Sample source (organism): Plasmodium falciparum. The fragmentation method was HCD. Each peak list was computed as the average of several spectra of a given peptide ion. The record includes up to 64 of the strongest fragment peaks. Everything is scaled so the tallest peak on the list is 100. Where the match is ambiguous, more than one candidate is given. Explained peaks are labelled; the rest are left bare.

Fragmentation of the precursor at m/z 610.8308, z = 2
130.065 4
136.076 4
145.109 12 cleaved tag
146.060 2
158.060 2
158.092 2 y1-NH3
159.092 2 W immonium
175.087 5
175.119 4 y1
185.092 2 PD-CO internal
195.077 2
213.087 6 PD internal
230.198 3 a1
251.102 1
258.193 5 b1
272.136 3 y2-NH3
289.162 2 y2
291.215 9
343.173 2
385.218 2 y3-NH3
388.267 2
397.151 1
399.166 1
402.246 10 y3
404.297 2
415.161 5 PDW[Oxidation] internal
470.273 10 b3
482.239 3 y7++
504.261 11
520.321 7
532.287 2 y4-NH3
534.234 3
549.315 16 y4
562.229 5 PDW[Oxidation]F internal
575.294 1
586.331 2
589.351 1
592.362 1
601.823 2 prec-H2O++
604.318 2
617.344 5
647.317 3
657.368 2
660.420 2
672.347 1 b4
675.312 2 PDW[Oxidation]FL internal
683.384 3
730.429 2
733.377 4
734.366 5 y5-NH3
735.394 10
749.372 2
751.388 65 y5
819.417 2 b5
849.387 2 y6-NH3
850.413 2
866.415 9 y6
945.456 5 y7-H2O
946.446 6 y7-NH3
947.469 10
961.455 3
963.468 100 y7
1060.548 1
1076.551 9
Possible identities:
1. [iTRAQ4plex]-IPDW[Oxidation]FLNR: confident, 99%
PTMs: an iTRAQ 4-plex tag on the N-terminus and oxidation on W4; Chemical formula: C55[13C]3H85N14[15N]O14; Explained intensity: 70%; Bonds covered: 7 of 7; Stretches of unproven order: none